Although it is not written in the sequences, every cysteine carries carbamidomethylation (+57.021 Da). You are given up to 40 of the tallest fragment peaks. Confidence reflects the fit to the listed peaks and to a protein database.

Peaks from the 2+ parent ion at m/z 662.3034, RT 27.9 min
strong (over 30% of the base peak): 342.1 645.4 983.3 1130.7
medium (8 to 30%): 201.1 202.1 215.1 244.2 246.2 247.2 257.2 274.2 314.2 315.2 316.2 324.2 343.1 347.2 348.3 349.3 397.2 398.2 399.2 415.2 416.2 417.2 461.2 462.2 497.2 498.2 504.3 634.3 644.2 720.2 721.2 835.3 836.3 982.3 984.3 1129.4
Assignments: 274.2 -> y2; 504.3 -> y4; 720.2 -> y6; 835.3 -> y7; 982.3 -> y8; 1129.4 -> y9; 342.1 -> b3; 461.2 -> a4
Proposed peptide: GHFFDSETEVR
Estimated confidence: high
PTMs: none
Elemental formula: C58H82N16O20
Monoisotopic mass: 1322.5891 Da
Matched intensity: 19%
Cleavages seen: 6 of 10
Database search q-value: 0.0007
Species: Bacillus subtilis
Measured neutral mass: 1322.592 Da

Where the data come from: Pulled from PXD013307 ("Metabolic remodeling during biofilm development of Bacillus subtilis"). Taxonomy: Bacillus subtilis subsp. subtilis NCIB 3610 = ATCC 6051 = DSM 10. Sample conditions: strain: NCIB 3610; material: pellicle biofilm cells; time: 28 h. The protease used was trypsin. The fragments were produced by HCD. Low-resolution MS/MS; allow 0.5 m/z on fragment masses.